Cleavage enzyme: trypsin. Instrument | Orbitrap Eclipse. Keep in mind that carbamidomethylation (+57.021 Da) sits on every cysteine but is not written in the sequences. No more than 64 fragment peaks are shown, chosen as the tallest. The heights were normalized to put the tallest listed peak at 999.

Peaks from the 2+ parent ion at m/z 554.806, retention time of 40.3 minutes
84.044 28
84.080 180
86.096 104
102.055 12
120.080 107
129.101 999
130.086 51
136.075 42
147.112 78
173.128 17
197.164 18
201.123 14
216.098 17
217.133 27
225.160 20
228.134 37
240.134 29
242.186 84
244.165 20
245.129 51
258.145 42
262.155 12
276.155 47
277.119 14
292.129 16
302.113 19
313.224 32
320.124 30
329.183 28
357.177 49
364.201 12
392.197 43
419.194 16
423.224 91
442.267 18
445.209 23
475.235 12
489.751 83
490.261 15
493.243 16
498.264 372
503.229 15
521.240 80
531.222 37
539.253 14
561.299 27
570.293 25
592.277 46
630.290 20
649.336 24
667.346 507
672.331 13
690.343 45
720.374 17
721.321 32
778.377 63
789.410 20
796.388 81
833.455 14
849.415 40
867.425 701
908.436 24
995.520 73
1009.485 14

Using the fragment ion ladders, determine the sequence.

Taking the precursor at m/z 554.806 with its charge of 2+, we get a neutral mass of 1107.597 Da.

y ions in order from the C-terminus, measured from water plus a proton (19.018):
y1 147.112: +128.094 = K
y2 276.155: +129.043 = E
y3 423.224: +147.069 = F
y4 570.293: +147.069 = F
y5 667.346: +97.053 = P
y6 796.388: +129.042 = E
y7 867.425: +71.037 = A
y8 995.520: +128.095 = K
Remainder from the last y ion to MH+: 113.08 = L/I

The b series is read from the N-terminus and starts from a proton (1.007):
b2 242.186: +241.179 = possibly K + L/I (order not shown)
b3 313.224: +71.038 = A
b4 442.267: +129.043 = E
b? 833.455: +391.188 = a gap, left open
Subtract the last b ion from the whole peptide (MH+, less water): 257.14 = possibly E + K, or R + T (order not shown)

The matched peptide is IKAEPFFEK, calculated mass 1107.596 Da. The steps do not tell L from I, so the letters chosen there are not shown by the ladders.

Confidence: 0.99
Marked peaks:
147.112,y1 +K
276.155,y2 +E
423.224,y3 +F
570.293,y4 +F
667.346,y5 +P
796.388,y6 +E
867.425,y7 +A
995.520,y8 +K
498.264,y8++
242.186,b2 +IK
313.224,b3 +A
442.267,b4 +E
833.455,b7 +PFF
129.101,y1-H2O
130.086,y1-NH3
258.145,y2-H2O
649.336,y5-H2O
778.377,y6-H2O
849.415,y7-H2O
489.751,y8-NH3++
225.160,b2-NH3
217.133,int PF-CO
245.129,int PF
277.119,int FE
329.183,int KAE
392.197,int PFF
445.209,int AEPF
521.240,int EPFF
84.044,imm E-H2O
84.080,imm K-NH3
86.096,imm L/I
102.055,imm E
120.080,imm F